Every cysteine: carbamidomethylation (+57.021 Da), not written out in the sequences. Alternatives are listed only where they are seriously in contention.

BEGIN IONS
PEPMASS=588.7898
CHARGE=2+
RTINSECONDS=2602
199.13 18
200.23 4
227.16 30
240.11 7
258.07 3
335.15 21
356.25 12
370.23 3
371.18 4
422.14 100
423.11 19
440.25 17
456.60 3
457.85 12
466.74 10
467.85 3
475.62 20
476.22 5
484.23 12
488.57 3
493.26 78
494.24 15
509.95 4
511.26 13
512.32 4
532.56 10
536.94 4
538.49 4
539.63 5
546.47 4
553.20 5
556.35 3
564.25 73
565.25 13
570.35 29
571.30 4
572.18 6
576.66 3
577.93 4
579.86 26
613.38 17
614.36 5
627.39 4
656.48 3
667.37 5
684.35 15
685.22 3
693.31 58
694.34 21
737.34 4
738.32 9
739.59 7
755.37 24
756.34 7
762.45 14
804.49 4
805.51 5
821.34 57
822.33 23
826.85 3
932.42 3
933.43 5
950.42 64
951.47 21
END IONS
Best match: LLEQEAASCR
Posterior probability: 99%
Other candidates: none found
Modified residues: only the fixed ones
Molecular formula: C47H81N15O18S
Calculated mass: 1175.5605 Da
Precursor error: +3.9 ppm
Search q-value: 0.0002
Measured neutral mass: 1175.565 Da
Order not fixed by the main ion series: C9-R10
Ion assignments: 422.14 = y3, 493.26 = y4, 564.25 = y5, 950.42 = y8, 693.31 = y6, 821.34 = y7, 227.16 = b2, 579.86 = p-H2O++, 755.37 = b7, 822.33 = y7 isotope, 951.47 = y8 isotope, 335.15 = y2, 694.34 = y6 isotope, 475.62 = y8++, 423.11 = y3 isotope, 199.13 = a2, 613.38 = b5, 684.35 = b6, 494.24 = y4 isotope, 565.25 = y5 isotope, 356.25 = b3, 484.23 = b4, 466.74 = y8-H2O++, 738.32 = b7-NH3, 756.34 = b7 isotope, 933.43 = y8-NH3, 614.36 = b5 isotope, 667.37 = b6-NH3, 737.34 = b7-H2O, 685.22 = b6 isotope, 932.42 = y8-H2O

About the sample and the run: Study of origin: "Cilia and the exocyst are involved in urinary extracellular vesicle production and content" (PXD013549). Organism of origin: Canis lupus familiaris. Sample details: strain: MDCK; material: extracellular vesicles from conditioned medium; medium: MEM with 5% exosome-depleted FBS; extract: ultracentrifugation pellet, tryptic digest. Cleavage enzyme: trypsin. Instrument used: LTQ Orbitrap Elite. Low-resolution MS/MS; allow 0.5 m/z on fragment masses.